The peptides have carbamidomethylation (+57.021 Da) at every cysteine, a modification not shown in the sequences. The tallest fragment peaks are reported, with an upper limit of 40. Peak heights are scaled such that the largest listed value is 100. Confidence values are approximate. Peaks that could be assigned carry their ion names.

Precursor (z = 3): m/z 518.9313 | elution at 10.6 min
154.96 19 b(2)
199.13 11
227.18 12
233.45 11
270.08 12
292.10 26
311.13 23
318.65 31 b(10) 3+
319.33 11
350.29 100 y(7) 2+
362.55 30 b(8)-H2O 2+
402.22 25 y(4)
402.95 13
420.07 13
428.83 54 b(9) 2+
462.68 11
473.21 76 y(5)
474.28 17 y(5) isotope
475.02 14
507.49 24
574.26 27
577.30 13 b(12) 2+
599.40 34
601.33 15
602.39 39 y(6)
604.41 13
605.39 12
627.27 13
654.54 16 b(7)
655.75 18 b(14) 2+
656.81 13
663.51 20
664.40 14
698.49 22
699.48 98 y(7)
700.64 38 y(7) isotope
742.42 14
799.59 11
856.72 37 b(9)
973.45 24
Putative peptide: GPKGDKASDPEAGVAR (near certain, 99%)
Molecular formula: C64H107N21O24; Theoretical neutral mass: 1553.7798 Da; Error: -5.0 ppm; Explained intensity: 60%; Bond coverage: 7 of 15; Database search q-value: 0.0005; Species: Homo sapiens; Observed mass: 1553.772 Da; Residues whose order the peaks leave open: G1-P2, K3-A7, S8-D9, G13-V14, A15-R16

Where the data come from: Sample from Homo sapiens. The sample: strain: Huh7; material: cell lysate; treatment: immunoprecipitation with anti-PC4 antibody; extract: anti-PC4 immunoprecipitate. The protease used was trypsin. The spectra come from Orbitrap Fusion, and fragmentation was by HCD. The fragment scans are low resolution (about ±0.5 m/z).